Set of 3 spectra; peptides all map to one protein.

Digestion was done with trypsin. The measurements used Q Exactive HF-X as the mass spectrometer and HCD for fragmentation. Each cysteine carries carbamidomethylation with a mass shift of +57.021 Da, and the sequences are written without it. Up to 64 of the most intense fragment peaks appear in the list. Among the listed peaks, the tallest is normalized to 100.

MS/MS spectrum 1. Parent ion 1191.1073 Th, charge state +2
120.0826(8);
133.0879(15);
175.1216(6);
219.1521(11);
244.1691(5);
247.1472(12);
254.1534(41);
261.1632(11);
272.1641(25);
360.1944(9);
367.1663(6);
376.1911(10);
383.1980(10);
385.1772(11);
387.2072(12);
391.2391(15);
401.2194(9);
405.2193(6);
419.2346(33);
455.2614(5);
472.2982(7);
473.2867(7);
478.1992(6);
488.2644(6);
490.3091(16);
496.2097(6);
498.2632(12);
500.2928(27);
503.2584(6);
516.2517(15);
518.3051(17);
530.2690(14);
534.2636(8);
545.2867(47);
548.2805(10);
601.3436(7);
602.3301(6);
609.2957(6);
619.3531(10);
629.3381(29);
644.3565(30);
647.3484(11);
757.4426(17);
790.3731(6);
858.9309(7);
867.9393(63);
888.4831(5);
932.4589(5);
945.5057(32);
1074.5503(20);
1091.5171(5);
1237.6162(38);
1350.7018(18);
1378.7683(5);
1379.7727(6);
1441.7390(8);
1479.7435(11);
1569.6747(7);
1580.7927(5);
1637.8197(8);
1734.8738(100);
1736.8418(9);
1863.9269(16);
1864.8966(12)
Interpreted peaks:
y1 175.12
y4 488.26
y5 545.29
y6 644.36
y7 757.44
y8 888.48
y9 945.51
y10 1074.55
y11 1237.62
y12 1350.70
y13 1479.74
y14 1580.79
y15 1637.82
y16 1734.87
y16^2 867.94
y17 1863.93
y17^2 932.46
b3 272.16
b4 419.23
b5 518.31
b6 647.35
y16-H2O^2 858.93
b3-H2O 254.15
b4-H2O 401.22
b5-H2O 500.29
b6-H2O 629.34
a3 244.17
a4 391.24
a5 490.31
a6 619.35
internal FV-CO 219.15
internal FV 247.15
internal IF 261.16
internal FVE 376.19
internal VEPG 383.20
internal EPGT 385.18
internal PGTEI 498.26
imm F 120.08
Proposed peptides:
1. GTIFVEPGTEIYEGMIVGQNAR	99%

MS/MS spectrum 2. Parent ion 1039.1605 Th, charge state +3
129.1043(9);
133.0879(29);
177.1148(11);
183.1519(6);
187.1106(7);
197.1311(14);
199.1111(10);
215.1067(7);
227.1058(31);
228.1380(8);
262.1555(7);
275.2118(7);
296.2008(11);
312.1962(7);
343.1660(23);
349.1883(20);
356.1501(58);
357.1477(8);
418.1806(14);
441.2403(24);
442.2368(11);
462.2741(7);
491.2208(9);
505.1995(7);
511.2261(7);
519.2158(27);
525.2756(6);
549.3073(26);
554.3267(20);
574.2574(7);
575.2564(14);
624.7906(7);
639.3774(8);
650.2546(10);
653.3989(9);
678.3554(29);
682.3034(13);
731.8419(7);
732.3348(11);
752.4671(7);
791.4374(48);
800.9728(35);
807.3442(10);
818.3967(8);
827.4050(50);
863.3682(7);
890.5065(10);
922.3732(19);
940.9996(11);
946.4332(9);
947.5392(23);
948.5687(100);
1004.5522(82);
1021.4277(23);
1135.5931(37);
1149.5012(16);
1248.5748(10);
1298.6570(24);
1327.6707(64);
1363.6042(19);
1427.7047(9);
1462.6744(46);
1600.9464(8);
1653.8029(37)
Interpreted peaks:
y2 262.16
y3 349.19
y4 462.27
y5 549.31
y6 678.36
y7 791.44
y8 890.51
y10 1004.55
y11 1135.59
y12 1298.66
y13 1427.70
y15 1653.80
y15^2 827.41
b3 418.18
b6 807.34
b7 922.37
b8^2 511.23
b9 1149.50
b9^2 575.26
b10 1248.57
b10^2 624.79
b11 1363.60
b11^2 682.30
b12 1462.67
b12^2 731.84
y15-H2O^2 818.40
internal DV-CO 187.11
internal VP 197.13
internal EP-CO 199.11
internal DV 215.11
internal EP 227.11
internal VQ 228.14
internal DVQ 343.17
internal PEE 356.15
internal DVQV 442.24
internal PYED 505.20
internal EPYE 519.22
internal PEEYM 650.25
internal PYEDVQ 732.33
Proposed peptides:
1. KCEPYEDVQVDVPEEYMGGVIESLSSR	99%

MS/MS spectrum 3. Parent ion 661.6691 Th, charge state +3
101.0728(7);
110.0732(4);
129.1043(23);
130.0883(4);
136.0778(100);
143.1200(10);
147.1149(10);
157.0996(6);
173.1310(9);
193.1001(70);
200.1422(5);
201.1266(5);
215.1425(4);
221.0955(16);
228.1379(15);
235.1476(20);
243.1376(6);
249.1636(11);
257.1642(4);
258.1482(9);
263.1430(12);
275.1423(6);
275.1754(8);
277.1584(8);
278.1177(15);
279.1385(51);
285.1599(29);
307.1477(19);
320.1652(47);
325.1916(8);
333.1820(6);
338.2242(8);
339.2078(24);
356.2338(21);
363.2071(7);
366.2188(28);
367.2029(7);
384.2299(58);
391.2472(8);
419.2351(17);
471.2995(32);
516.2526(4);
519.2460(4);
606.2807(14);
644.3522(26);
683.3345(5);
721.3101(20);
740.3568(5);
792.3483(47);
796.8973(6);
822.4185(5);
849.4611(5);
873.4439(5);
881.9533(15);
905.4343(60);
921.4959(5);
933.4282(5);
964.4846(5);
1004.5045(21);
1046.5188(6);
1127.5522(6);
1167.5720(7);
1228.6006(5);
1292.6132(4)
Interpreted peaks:
y1 147.11
y2 275.18
y4 471.30
y7 849.46
y8 964.48
y9 1127.55
y10 1228.60
y11^2 683.33
y12^2 740.36
y13^2 796.90
y15^2 881.95
b2 221.10
b3 278.12
y1-H2O 129.10
y1-NH3 130.09
y2-H2O 257.16
y2-NH3 258.15
y3-H2O 356.23
y15-NH3^2 873.44
a2 193.10
internal QPV 325.19
imm Q 101.07
imm H 110.07
imm Y 136.08
Proposed peptides:
1. GYGIINHTYDSYQPVQK	99%
Likely interfering peptide: GVYVLADSGEGEK [z=2] - b2 157.10, b3 320.17, y3 333.18, b4 419.24, y5 519.25, y6 606.28, y7 721.31, y8 792.35, y9 905.43, y10 1004.50, y11 1167.57

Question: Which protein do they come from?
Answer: Large ribosomal subunit assembly factor BipA (typA, A0A1D2L7H3, Brochothrix thermosphacta).

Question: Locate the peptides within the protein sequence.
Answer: KCEPYEDVQVDVPEEYMGGVIESLSSR (400-426), GYGIINHTYDSYQPVQK (465-481), GTIFVEPGTEIYEGMIVGQNAR (512-533).

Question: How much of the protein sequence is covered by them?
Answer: 11% (66 of 609 residues).